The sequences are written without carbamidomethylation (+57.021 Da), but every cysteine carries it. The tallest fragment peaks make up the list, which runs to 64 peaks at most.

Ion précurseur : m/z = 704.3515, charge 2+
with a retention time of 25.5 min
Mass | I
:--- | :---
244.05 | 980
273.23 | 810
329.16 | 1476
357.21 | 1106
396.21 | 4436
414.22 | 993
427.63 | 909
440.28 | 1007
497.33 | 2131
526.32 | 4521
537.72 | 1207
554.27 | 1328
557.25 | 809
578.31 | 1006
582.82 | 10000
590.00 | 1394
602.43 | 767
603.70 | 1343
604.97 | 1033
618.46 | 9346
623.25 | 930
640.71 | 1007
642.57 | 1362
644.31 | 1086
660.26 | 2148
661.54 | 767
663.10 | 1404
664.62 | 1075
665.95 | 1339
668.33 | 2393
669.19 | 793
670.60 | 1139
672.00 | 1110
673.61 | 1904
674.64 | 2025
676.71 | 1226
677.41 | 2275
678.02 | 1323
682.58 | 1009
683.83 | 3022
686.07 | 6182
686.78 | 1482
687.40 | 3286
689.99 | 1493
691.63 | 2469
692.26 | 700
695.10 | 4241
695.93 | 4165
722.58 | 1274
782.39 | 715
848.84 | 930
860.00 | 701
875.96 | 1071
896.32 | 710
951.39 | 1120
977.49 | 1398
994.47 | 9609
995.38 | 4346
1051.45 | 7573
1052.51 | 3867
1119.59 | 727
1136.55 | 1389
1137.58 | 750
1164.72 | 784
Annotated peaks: 440.28 y4 | 497.33 y5 | 554.27 y6 | 668.33 y7 | 782.39 y8 | 994.47 y10 | 1051.45 y11 | 526.32 y11^2 | 1164.72 y12 | 582.82 y12^2 | 618.46 y13^2 | 244.05 b3 | 357.21 b4 | 414.22 b5 | 1136.55 b13 | 977.49 y10-NH3 | 396.21 b5-H2O | 951.39 b11-NH3 | 1119.59 b13-NH3 | 329.16 a4 | 695.10 precursor-H2O^2 | 669.19 y7 isotope | 995.38 y10 isotope | 1052.51 y11 isotope | 1137.58 b13 isotope
Best match: TAALGPDNNGGPAPR (confident)
Calculated mass: 1406.6902 Da; Intensity explained: 56%; From protein: Protein YIF1 (YIF1A, A0A8C0SJU2); Taxon: Canis lupus

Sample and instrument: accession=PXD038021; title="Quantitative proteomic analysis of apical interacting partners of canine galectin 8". Species: Canis lupus familiaris. Conditions of this sample: treatment: GST-galectin 8 pull-down; extract: apical biotinylation and two-step affinity purification. Digestion was done with trypsin. Instrument = LTQ Orbitrap Elite; fragmentation = CID. Fragment tolerance: 0.5 m/z.